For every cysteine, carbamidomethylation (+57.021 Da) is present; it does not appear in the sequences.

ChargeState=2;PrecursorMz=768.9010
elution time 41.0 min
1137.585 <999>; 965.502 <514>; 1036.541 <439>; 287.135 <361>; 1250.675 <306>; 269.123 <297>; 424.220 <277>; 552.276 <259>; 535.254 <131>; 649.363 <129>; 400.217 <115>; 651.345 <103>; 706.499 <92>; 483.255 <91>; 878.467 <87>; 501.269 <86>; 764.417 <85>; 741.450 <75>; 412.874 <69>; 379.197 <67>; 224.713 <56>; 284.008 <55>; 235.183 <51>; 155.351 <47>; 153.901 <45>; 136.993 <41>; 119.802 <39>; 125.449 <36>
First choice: ASQITASNLVQNYK
ID confidence: 99%
Mods: none; Formula: C66H109N19O23; Calculated mass: 1535.7944 Da; Precursor error: -4.5 ppm; Share of listed intensity explained: 82%; Protein match: DNA replication complex GINS protein PSF3 (GINS3, Q9BRX5); Species: Homo sapiens; Observed mass: 1535.787 Da; Order taken from the database: A1-Q3, N8-L9, N12-K14
Peak assignments: 269.123: b3-H2O, 287.135: b3, 400.217: b4, 424.220: y3, 483.255: y8 2+, 501.269: b5, 535.254: y4-NH3, 552.276: y4, 651.345: y5, 878.467: y7, 965.502: y8, 1036.541: y9, 1137.585: y10, 1250.675: y11

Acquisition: The sample was taken from Homo sapiens. MS/MS fragmentation: HCD.